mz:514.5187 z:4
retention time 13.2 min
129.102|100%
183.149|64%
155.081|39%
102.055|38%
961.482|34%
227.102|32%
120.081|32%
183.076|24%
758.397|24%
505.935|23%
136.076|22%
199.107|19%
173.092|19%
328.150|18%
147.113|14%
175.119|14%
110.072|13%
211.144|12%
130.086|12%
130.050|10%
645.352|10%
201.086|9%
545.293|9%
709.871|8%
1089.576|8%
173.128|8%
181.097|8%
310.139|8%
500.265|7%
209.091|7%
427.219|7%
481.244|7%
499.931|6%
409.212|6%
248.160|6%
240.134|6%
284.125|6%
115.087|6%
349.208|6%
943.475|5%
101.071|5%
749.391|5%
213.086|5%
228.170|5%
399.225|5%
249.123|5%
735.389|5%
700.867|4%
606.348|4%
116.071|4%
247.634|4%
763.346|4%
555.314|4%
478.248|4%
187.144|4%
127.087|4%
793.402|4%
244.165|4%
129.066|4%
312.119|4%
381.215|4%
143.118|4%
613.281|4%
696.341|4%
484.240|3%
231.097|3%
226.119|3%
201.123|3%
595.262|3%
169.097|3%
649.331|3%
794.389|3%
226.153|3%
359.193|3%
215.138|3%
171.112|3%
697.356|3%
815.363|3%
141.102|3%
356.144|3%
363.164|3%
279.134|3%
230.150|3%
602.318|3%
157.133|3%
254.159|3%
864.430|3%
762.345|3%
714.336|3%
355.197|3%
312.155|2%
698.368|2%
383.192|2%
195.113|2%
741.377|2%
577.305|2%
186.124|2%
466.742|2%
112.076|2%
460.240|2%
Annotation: a1 = 102.055 | y2-NH3++ = 116.071 | y1-H2O = 129.102 | y1-NH3 = 130.086 | y1 = 147.113 | a2 = 173.092 | b2-H2O = 183.076 | b2 = 201.086 | y2-H2O = 230.150 | y2 = 248.160 | int PET-H2O = 310.139 | b3-H2O = 312.119 | int PET = 328.150 | y3 = 349.208 | int KPE = 355.197 | int PEE = 356.144 | y6-H2O++ = 359.193 | int PETV = 427.219 | y4-H2O = 460.240 | y4 = 478.248 | y8++ = 481.244 | int KPEE = 484.240 | y13+++ = 505.935 | y9++ = 545.293 | int PETVK = 555.314 | y5 = 606.348 | int PEEKE = 613.281 | y11++ = 645.352 | y12-H2O++ = 700.867 | y12++ = 709.871 | y6 = 735.389 | y13-H2O++ = 749.391 | y13++ = 758.397 | y7 = 864.430 | y8-H2O = 943.475 | y8 = 961.482 | y9 = 1089.576
Candidates:
* EAEPIPETVKPEEKETTK (prob. 99%)
Modifications: none | Molecular formula: C89H147N21O34 | Calculated monoisotopic mass: 2054.0419 Da | Share of listed intensity explained: 49% | Bonds covered: 13 of 17 | Protein match: Mediator of RNA polymerase II transcription subunit 6 (MED6, O75586) | Taxon: Homo sapiens | Observed mass: 2054.046 Da | Residues whose order the peaks leave open: E1-A2, E3-I5, T8-V9

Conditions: The biological material was derived from Homo sapiens. Conditions of this sample: material: peripheral blood mononuclear cells; treatment: inflammatory stimulation; extract: nuclear proteins; method: Q Exactive LC-MS/MS. The enzyme used for digestion was trypsin. The spectra were recorded with HCD fragmentation.